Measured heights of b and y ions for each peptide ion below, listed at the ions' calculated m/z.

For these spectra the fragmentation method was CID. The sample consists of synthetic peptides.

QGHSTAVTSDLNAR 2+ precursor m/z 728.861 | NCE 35
246.1561: 3 y2, 323.1462: 5 b3, 341.1694: 2 b7(2+), 360.1990: 3 y3, 410.1783: 3 b4
435.2092: 1 b9(2+), 438.2327: 1 y8(2+), 473.2831: 21 y4, 511.2259: 5 b5, 524.2751: 1 y10(2+)
549.2647: 2 b11(2+), 567.7911: 1 y11(2+), 582.2631: 11 b6, 588.3100: 7 y5, 606.2862: 1 b12(2+)
636.3206: 100 y12(2+), 641.8047: 6 b13(2+), 675.3420: 22 y6, 681.3315: 16 b7, 776.3897: 51 y7
782.3792: 6 b8, 869.4112: 2 b9, 875.4581: 27 y8, 946.4952: 25 y9, 984.4381: 6 b10
1047.5430: 18 y10, 1097.5222: 3 b11, 1134.5750: 21 y11, 1211.5651: 2 b12, 1271.6339: 1 y12
1282.6022: 2 b13, 1328.6553: 1 y13

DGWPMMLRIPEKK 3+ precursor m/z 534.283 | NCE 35
173.0557: 1 b2, 202.6288: 1 y3(2+), 251.1552: 1 y4(2+), 275.2078: 3 y2, 359.1350: 18 b3
404.2504: 1 y3, 442.2898: 1 y7(2+), 456.1878: 1 b4, 494.2306: 1 b8(2+), 501.3031: 2 y4
507.8101: 2 y8(2+), 550.7726: 1 b9(2+), 573.3303: 2 y9(2+), 587.2283: 1 b5, 599.2990: 1 b10(2+)
614.3872: 1 y5, 621.8567: 100 y10(2+), 663.8203: 2 b11(2+), 714.8964: 5 y11(2+), 718.2687: 1 b6
727.8678: 1 b12(2+), 743.4071: 1 y12(2+), 770.4883: 1 y6, 831.3528: 1 b7, 883.5724: 1 y7
987.4539: 1 b8, 1014.6129: 1 y8, 1100.5380: 1 b9

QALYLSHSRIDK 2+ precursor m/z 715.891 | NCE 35
200.1030: 1 b2, 262.1397: 4 y2, 313.1870: 9 b3, 375.2238: 4 y3, 378.2116: 1 y6(2+)
407.2163: 1 b7(2+), 421.7276: 1 y7(2+), 476.2504: 5 b4, 478.2696: 4 y8(2+), 528.7829: 4 b9(2+)
531.3250: 5 y4, 559.8013: 5 y9(2+), 585.3250: 4 b10(2+), 589.3344: 2 b5, 616.3433: 23 y10(2+)
618.3569: 15 y5, 642.8384: 100 b11(2+), 651.8619: 26 y11(2+), 676.3665: 4 b6, 755.4158: 14 y6
813.4254: 4 b7, 842.4479: 33 y7, 900.4574: 3 b8, 955.5320: 18 y8, 1056.5585: 4 b9
1118.5953: 14 y9, 1169.6426: 6 b10, 1231.6793: 4 y10, 1284.6696: 7 b11, 1302.7164: 1 y11

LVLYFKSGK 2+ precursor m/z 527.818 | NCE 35
204.1343: 1 y2, 210.1343: 1 y4(2+), 213.1598: 30 b2, 283.6685: 1 y5(2+), 291.1663: 6 y3
326.2438: 11 b3, 365.2001: 1 y6(2+), 419.2613: 5 y4, 421.7422: 78 y7(2+), 426.2549: 1 b7(2+)
471.2764: 15 y8(2+), 489.3072: 3 b4, 566.3297: 28 y5, 636.3755: 2 b5, 729.3930: 51 y6
764.4705: 2 b6, 842.4771: 100 y7, 851.5026: 1 b7, 908.5240: 1 b8, 941.5455: 2 y8

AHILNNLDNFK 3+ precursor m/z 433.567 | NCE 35
147.1128: 2 y1, 209.1033: 1 b2, 218.1394: 1 b4(2+), 262.1292: 1 y4(2+), 275.1608: 3 b5(2+)
294.1812: 1 y2, 318.6712: 4 y5(2+), 322.1874: 2 b3, 332.1823: 11 b6(2+), 375.6927: 3 y6(2+)
388.7243: 86 b7(2+), 408.2242: 8 y3, 435.2714: 1 b4, 489.2562: 1 y8(2+), 503.2592: 8 b9(2+)
523.2511: 100 y4, 545.7982: 1 y9(2+), 549.3143: 4 b5, 576.7935: 22 b10(2+), 614.3276: 1 y10(2+)
636.3351: 7 y5, 663.3573: 24 b6, 750.3781: 1 y6, 776.4413: 1 b7, 864.4210: 1 y7
891.4683: 1 b8